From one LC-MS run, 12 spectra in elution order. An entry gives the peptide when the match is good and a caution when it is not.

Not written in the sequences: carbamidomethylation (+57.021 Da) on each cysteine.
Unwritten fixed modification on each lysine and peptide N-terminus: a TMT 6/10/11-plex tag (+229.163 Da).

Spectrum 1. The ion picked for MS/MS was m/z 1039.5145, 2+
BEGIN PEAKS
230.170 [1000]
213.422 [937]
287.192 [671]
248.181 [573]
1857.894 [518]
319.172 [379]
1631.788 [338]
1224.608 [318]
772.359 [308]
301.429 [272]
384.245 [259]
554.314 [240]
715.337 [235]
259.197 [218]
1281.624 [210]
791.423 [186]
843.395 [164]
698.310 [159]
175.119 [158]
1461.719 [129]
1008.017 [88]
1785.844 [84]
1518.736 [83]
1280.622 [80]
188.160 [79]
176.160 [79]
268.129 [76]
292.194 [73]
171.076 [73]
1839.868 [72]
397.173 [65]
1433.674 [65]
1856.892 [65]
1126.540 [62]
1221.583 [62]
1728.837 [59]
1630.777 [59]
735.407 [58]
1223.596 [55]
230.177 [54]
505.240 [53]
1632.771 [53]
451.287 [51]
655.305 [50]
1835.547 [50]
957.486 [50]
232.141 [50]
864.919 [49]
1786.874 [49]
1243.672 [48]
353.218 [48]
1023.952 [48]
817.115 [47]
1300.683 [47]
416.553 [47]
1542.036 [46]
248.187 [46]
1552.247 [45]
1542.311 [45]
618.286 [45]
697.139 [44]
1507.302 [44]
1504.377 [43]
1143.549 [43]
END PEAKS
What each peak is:
  175.119 y1
  230.170 whole tag
  232.141 y2
  259.197 a1
  268.129 PP(+15.99)G internal
  287.192 b1
  319.172 y3
  384.245 b2
  397.173 PP(+15.99)GE internal
  505.240 y5
  554.314 b4
  618.286 y6
  698.310 y7-NH3
  715.337 y7
  772.359 y8
  791.423 b7-CH4SO
  843.395 y9
  1126.540 y12
  1223.596 y13
  1280.622 y14
  1630.777 y18-CH4SO
Likeliest peptide: GPP(+15.99)GPM(+15.99)GPP(+15.99)GLAGPP(+15.99)GESGR
Chance of being right: 65%
Alternatives: GPP(+15.99)GP(+15.99)MGPP(+15.99)GLAGPP(+15.99)GESGR - 5%; anything else - 30%
These differ only in where the modification sits.

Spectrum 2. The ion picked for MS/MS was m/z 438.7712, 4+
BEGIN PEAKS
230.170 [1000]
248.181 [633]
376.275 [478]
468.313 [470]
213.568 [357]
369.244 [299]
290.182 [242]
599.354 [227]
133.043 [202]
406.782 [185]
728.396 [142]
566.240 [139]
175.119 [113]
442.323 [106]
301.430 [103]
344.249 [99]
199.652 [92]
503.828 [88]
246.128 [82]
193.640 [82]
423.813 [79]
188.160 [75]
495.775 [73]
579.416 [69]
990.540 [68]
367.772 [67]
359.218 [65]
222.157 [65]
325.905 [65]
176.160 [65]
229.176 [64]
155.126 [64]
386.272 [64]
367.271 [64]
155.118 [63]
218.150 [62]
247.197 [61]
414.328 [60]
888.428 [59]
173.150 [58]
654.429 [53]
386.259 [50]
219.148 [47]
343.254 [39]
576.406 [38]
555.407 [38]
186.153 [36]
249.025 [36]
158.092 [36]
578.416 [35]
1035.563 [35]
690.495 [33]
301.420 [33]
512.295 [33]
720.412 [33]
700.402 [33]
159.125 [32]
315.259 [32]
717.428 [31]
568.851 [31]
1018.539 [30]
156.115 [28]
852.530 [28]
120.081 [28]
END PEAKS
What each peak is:
  133.043 imm(C(cam))
  193.640 b1++
  230.170 whole tag
  367.271 y2++
  367.772 y2++ M+1
  376.275 y1
  386.272 b1
  423.813 y3++
  468.313 b2-NH3
  503.828 y4++
  599.354 b3-NH3
  728.396 b4-NH3
  888.428 b5-NH3
  990.540 a6
  1018.539 b6
Likeliest peptide: RVMECLKK selected as M+1
Chance of being right: 99%
Alternatives: nothing close
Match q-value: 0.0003
Protein match: Vacuolar protein sorting-associated protein 35 (Vps35, Q9EQH3)

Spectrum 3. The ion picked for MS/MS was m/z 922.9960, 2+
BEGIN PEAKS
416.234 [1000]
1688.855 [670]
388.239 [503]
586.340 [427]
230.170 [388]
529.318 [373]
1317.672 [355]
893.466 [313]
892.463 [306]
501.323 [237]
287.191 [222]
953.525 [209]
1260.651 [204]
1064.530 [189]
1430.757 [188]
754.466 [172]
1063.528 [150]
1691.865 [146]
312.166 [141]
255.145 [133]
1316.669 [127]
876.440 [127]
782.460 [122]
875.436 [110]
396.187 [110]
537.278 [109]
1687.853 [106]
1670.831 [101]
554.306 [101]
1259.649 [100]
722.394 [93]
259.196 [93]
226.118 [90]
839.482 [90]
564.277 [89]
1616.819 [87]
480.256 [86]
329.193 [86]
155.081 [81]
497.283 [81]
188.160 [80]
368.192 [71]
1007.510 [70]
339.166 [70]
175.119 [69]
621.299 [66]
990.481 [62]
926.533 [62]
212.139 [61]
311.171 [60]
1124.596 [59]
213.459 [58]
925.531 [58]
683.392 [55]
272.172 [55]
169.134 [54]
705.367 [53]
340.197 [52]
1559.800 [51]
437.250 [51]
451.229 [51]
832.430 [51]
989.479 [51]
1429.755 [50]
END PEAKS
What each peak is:
  155.081 GP internal
  175.119 y1
  226.118 GPA internal
  230.170 whole tag
  255.145 y2-NH3
  259.196 a1
  272.172 y2
  287.191 b1
  311.171 GPVG internal
  312.166 y3-NH3
  329.193 y3
  339.166 P(+15.99)GPA internal
  368.192 PVGN internal
  388.239 a2
  396.187 P(+15.99)GPAG internal
  416.234 b2
  451.229 PAGPAG internal
  480.256 y5-NH3
  497.283 y5
  501.323 a3
  529.318 b3
  537.278 y6-NH3
  554.306 y6
  586.340 b4
  683.392 b5
  705.367 y8-NH3
  722.394 y8
  754.466 a6
  782.460 b6
  839.482 b7
  875.436 y10-NH3
  892.463 y10
  893.466 y10 M+1
  925.531 a8
  926.533 a8 M+1
  953.525 b8
  989.479 y11-NH3
  990.481 y11-NH3 M+1
  1063.528 y12
  1064.530 y12 M+1
  1259.649 y14
  1316.669 y15
  1429.755 y16
Likeliest peptide: GELGPVGNP(+15.99)GPAGPAGPR
Chance of being right: 75%
Alternatives: anything else - 25%

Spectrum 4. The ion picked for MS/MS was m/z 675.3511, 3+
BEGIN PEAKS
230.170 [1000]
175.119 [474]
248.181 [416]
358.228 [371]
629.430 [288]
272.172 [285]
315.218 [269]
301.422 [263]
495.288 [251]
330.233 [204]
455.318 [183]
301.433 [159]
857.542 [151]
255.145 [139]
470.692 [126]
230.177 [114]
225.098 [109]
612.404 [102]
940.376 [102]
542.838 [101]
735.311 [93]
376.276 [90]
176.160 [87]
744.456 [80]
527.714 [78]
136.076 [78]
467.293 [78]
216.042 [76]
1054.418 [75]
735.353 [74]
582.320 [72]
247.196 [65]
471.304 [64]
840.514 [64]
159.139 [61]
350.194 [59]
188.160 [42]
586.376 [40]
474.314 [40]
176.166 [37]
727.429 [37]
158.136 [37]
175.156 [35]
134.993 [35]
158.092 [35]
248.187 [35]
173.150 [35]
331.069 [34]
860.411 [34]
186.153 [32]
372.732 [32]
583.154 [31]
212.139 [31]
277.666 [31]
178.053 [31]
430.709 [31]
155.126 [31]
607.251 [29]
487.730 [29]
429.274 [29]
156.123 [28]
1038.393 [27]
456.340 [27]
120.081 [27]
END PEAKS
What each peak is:
  136.076 imm(Y)
  158.092 y1-NH3
  175.119 y1
  216.042 imm(Y(ph))
  225.098 HS internal
  230.170 whole tag
  255.145 y2-NH3
  272.172 y2
  315.218 y3++
  330.233 a1
  331.069 SY(+79.97) internal
  358.228 b1
  372.732 y4++
  429.274 y5++
  455.318 KP internal
  467.293 a2
  470.692 b5++
  495.288 b2
  527.714 b6++
  542.838 y7++
  582.320 b3
  583.154 HSY(+79.97)D internal
  586.376 LDK internal
  612.404 y3-NH3
  629.430 y3
  727.429 y4-NH3
  744.456 y4
  840.514 y5-NH3
  857.542 y5
  940.376 b5
  1054.418 b6
Likeliest peptide: QHSY(+79.97)DNILDKPR
Chance of being right: 99%
Alternatives: nothing close
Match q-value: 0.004
Protein match: Glutamate receptor ionotropic, NMDA 2A (Grin2a, P35436)

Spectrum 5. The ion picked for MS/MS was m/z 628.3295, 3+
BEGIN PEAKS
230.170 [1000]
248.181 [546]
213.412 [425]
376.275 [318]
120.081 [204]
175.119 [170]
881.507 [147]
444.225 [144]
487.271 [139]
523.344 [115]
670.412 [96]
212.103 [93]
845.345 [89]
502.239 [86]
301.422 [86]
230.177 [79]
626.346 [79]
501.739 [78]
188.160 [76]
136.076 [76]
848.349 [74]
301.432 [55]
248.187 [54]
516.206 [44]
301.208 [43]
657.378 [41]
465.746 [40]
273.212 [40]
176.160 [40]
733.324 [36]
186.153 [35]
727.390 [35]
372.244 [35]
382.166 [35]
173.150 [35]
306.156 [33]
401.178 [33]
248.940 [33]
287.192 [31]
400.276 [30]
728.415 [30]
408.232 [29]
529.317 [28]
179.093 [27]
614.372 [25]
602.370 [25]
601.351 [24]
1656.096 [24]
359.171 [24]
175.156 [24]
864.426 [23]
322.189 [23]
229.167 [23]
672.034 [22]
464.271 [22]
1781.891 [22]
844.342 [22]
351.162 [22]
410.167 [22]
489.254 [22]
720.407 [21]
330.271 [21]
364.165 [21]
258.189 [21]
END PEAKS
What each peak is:
  120.081 imm(F)
  230.170 whole tag
  273.212 a1
  301.208 b1
  322.189 b4++
  359.171 PNF internal
  372.244 b2
  376.275 y1
  401.178 DRE internal
  444.225 b6++
  487.271 b3
  501.739 b7++
  502.239 b7++ M+1
  516.206 DRED internal
  523.344 y2
  626.346 b4-NH3
  670.412 y3
  881.507 y5
Likeliest peptide: AADREDDPNFFK
Chance of being right: 99%
Alternatives: nothing close
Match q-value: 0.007
Protein match: Glutamate dehydrogenase 1, mitochondrial (Glud1, P26443)

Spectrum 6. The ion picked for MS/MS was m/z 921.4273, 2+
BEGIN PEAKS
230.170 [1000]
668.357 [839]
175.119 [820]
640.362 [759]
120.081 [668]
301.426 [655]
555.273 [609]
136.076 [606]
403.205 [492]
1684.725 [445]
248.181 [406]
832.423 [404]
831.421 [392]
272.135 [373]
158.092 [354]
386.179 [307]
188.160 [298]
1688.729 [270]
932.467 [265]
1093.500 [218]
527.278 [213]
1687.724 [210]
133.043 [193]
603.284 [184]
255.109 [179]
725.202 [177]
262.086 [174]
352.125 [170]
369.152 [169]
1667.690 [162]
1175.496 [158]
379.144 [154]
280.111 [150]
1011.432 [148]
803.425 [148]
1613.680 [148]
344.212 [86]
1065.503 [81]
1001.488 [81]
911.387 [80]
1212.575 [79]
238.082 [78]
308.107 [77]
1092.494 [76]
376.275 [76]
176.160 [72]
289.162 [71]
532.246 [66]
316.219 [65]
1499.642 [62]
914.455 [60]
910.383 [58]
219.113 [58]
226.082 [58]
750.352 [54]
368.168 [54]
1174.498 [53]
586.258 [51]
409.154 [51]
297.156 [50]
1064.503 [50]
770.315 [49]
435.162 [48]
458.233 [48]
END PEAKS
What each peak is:
  120.081 imm(F)
  133.043 imm(C(cam))
  136.076 imm(Y)
  158.092 y1-NH3
  175.119 y1
  219.113 FA internal
  230.170 whole tag
  262.086 TC internal
  272.135 y2-NH3
  280.111 CF-CO internal
  289.162 y2
  308.107 CF internal
  316.219 a1
  344.212 b1
  379.144 CFA internal
  386.179 y3-NH3
  403.205 y3
  409.154 TCF internal
  527.278 a4
  532.246 y4
  555.273 b4
  586.258 y5-NH3
  603.284 y5
  640.362 a5
  668.357 b5
  750.352 y6
  803.425 a6
  831.421 b6
  832.423 b6 M+1
  910.383 y7
  914.455 b7-H2O
  932.467 b7
  1011.432 y8
  1064.503 a8
  1092.494 b8
  1174.498 y9
Likeliest peptide: ND(-18.01)GGIYTCFAENNR
Chance of being right: 85%
Alternatives: anything else - 15%
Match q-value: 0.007
Protein match: Contactin-1 (Cntn1, P12960)

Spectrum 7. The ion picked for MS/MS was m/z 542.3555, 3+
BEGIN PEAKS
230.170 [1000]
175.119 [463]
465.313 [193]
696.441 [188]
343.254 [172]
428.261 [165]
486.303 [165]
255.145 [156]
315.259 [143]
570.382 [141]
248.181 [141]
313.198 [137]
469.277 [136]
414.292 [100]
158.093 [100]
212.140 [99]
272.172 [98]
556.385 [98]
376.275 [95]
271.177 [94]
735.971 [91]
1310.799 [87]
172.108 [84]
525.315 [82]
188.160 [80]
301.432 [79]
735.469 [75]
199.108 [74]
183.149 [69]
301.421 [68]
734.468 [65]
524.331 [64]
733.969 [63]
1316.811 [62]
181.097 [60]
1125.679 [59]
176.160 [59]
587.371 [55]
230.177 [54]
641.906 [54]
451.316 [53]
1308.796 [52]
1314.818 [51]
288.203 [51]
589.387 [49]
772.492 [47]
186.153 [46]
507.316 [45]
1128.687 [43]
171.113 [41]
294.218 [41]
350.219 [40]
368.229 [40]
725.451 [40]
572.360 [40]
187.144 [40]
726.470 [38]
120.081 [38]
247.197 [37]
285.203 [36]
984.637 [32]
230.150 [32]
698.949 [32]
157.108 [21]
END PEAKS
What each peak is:
  157.108 y1-H2O
  158.093 y1-NH3
  175.119 y1
  230.170 whole tag
  271.177 y2-NH3
  288.203 y2
  315.259 a1
  343.254 b1
  414.292 b2
  465.313 b5++
  469.277 y4-NH3
  486.303 y4
  570.382 b7++
  572.360 b4
  587.371 ATGK internal
  641.906 y10++
  696.441 y6
Likeliest peptide: IATGKPIPTIR
Chance of being right: 99%
Alternatives: nothing close
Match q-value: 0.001
Protein match: Contactin-1 (Cntn1, P12960)

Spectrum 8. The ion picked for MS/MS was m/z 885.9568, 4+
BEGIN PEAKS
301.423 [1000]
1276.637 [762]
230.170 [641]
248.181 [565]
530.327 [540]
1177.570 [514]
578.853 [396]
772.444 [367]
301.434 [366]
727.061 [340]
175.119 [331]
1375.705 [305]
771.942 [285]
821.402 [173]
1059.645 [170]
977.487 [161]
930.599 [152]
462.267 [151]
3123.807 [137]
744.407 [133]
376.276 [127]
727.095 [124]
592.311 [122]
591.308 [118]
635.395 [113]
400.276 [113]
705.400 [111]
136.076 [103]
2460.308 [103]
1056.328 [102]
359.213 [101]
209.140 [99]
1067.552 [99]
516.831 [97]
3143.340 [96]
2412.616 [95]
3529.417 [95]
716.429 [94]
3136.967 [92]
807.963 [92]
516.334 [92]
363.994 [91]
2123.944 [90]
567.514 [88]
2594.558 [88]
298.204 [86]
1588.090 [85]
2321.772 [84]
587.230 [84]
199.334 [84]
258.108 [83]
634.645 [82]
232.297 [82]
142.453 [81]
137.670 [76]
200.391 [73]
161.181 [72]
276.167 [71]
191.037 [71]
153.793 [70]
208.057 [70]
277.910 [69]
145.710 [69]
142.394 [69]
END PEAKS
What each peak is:
  175.119 y1
  230.170 whole tag
  258.108 DAA internal
  462.267 y4
  530.327 b5++
  578.853 b6++
  591.308 y5
  635.395 b7++
  771.942 b10++
  772.444 b10++ M+1
  821.402 y7
  930.599 b4
  977.487 y9
  1059.645 b5
  1177.570 y11
  1276.637 y12
  1375.705 y13
Likeliest peptide: KLTEEPLASDAANDN(+0.98)HVVAEGVTEESLSR
Chance of being right: 45%
Alternatives: KLTEEPLASDAAN(+0.98)DNHVVAEGVTEESLSR - 35%; KLTEEPLASDAANDNHVVAEGVTEESLSR selected as M+1 - 10%
Either deamidation, or the instrument picked a heavier isotope.
Protein match: Tetratricopeptide repeat protein 39C (Ttc39c, Q8VE09)

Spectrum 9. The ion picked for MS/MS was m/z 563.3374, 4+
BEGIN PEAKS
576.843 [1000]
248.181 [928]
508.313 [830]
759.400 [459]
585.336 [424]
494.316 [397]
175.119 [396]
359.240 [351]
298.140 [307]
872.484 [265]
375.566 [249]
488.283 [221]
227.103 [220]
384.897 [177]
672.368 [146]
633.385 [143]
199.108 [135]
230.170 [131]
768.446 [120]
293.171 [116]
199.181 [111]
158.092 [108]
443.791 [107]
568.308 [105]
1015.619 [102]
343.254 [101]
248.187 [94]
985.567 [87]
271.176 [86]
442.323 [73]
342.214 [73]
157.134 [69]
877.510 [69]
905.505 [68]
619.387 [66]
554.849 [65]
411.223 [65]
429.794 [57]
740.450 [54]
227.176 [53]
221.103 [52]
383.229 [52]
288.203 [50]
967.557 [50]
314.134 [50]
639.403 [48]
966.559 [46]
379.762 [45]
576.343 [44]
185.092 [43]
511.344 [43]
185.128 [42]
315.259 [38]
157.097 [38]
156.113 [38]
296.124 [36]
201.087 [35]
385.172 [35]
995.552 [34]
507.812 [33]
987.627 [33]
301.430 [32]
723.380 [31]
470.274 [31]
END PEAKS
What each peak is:
  158.092 y1-NH3
  175.119 y1
  230.170 whole tag
  271.176 y2-NH3
  288.203 y2
  293.171 y5++
  296.124 SPE-H2O internal
  298.140 PEA internal
  314.134 SPE internal
  342.214 y3-NH3
  359.240 y3
  385.172 SPEA internal
  411.223 PEAL internal
  470.274 y4-H2O
  488.283 y4
  568.308 y5-NH3
  585.336 y5
  672.368 y6
  759.400 y7
  872.484 y8
  967.557 y9-H2O
  985.567 y9
Likeliest peptide: ARLVSQEHLLLSSPEALR selected as M+2
Chance of being right: 90%
Alternatives: nothing close
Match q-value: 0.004
Protein match: Protein shisa-7 (Shisa7, Q8C3Q5)

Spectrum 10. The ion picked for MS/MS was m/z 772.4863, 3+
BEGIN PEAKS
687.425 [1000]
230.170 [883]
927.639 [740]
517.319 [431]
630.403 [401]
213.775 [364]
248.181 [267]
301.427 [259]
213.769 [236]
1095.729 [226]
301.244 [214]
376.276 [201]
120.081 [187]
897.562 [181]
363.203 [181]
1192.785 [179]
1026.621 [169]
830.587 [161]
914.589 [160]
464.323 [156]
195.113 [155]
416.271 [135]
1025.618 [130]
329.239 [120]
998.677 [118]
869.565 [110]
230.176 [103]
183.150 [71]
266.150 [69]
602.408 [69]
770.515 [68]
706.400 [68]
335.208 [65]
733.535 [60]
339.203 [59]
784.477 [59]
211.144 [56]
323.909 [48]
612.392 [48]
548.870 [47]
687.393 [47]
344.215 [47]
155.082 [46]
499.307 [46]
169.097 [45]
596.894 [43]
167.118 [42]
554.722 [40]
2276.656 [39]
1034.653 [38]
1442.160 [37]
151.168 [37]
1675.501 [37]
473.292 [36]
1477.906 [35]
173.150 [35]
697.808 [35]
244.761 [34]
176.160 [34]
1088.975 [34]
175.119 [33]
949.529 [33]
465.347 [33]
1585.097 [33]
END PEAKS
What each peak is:
  155.082 GP internal
  167.118 PP-CO internal
  169.097 PA internal
  183.150 PL-CO internal
  195.113 PP internal
  211.144 PL internal
  230.170 whole tag
  266.150 PPA internal
  301.244 a1
  329.239 b1
  339.203 PLQ internal
  363.203 PPPA internal
  376.276 y1
  416.271 b2
  464.323 y4++
  499.307 b3-H2O
  517.319 b3
  596.894 y7++
  602.408 a4
  612.392 b4-H2O
  630.403 b4
  687.425 b5
  733.535 y2
  784.477 b6
  830.587 y3
  869.565 a7
  897.562 b7
  927.639 y4
  998.677 y5
  1025.618 b8
  1026.621 b8 M+1
  1095.729 y6
  1192.785 y7
Likeliest peptide: VSTLGPLQPPPAPPKK selected as M+1
Chance of being right: 98%
Alternatives: nothing close
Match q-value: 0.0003
Protein match: Liprin-alpha 4 (Ppfia4, B8QI36)

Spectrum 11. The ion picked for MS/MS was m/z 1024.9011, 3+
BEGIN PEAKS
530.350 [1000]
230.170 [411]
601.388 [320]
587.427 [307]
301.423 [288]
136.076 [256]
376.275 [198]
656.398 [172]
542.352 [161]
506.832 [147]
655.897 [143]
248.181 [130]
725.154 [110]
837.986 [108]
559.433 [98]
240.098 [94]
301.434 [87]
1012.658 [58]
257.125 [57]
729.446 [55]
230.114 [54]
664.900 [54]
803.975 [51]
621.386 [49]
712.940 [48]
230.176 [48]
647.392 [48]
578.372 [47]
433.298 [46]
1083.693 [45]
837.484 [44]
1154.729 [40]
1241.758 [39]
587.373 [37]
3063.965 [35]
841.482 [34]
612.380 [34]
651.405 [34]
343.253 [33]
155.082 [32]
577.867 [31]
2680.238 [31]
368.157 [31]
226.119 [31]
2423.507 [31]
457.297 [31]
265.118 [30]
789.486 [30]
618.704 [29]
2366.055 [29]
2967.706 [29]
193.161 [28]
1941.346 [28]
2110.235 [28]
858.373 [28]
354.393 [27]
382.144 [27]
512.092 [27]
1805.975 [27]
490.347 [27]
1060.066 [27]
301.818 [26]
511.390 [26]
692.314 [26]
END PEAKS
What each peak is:
  136.076 imm(Y)
  155.082 PG internal
  226.119 PQ internal
  230.114 QT internal
  230.170 whole tag
  257.125 QQ internal
  265.118 YT internal
  376.275 y1
  382.144 YSM internal
  433.298 y2
  457.297 b4++
  506.832 b5++
  530.350 y3
  542.352 b6++
  559.433 a1
  577.867 b7++
  578.372 b7++ M+1
  587.427 b1
  601.388 y4
  612.380 b8-H2O++
  621.386 b8++
  655.897 b9-H2O++
  656.398 b9-H2O++ M+1
  664.900 b9++
  729.446 y5
  837.484 b12-H2O++
  837.986 b12-H2O++ M+1
  1012.658 b5
  1083.693 b6
  1154.729 b7
  1241.758 b8
  1805.975 b13-NH3
Likeliest peptide: KPQTVAASSIYSMYTQQQAPGK selected as M+1
Chance of being right: 95%
Alternatives: nothing close
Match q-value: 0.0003

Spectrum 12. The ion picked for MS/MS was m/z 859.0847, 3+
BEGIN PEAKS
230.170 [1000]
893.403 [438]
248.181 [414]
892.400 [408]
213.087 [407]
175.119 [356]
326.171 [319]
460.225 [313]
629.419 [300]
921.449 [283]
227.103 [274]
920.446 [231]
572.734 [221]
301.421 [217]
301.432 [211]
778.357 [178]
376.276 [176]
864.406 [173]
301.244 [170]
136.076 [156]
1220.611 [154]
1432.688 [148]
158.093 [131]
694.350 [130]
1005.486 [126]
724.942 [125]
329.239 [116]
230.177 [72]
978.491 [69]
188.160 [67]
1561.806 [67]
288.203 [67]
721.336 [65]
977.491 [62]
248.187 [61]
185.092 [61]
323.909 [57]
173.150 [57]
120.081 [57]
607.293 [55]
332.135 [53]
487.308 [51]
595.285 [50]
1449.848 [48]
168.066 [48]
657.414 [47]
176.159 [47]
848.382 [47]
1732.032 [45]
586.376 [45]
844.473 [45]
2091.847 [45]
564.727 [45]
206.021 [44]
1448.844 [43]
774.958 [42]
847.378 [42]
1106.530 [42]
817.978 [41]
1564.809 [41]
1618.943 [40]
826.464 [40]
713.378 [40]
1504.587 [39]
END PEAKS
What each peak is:
  120.081 imm(F)
  136.076 imm(Y)
  158.093 y1-NH3
  175.119 y1
  230.170 whole tag
  326.171 PDL internal
  460.225 b2
  595.285 y5
  607.293 b3
  694.350 y6
  721.336 b4
  778.357 b5
  864.406 a6
  892.400 b6
  893.403 b6 M+1
  920.446 y8
  921.449 y8 M+1
  977.491 a7
  978.491 a7 M+1
  1005.486 b7
  1106.530 y9
Likeliest peptide: DDFNGNLHPDLWPEVYGAER selected as M+2
Chance of being right: 99%
Alternatives: nothing close
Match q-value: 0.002
Protein match: Reelin (Reln, Q60841)

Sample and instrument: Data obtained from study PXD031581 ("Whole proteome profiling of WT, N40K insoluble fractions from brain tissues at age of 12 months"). Source organism: Mus musculus. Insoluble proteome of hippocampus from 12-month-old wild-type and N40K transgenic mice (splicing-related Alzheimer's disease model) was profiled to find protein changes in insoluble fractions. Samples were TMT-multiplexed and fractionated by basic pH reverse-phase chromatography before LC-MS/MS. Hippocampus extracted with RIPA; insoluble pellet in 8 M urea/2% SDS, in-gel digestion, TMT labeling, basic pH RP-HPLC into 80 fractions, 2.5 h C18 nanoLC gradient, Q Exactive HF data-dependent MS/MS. Conditions of this sample: run type: fraction series; material: hippocampus; time: 12 months of age; extract: RIPA-insoluble fraction (8 M urea, 2% SDS); tmt mix: wild type and N40K transgenic; fraction: 32. Digestion of the proteins employed trypsin. Instrument: Q Exactive HF, HCD.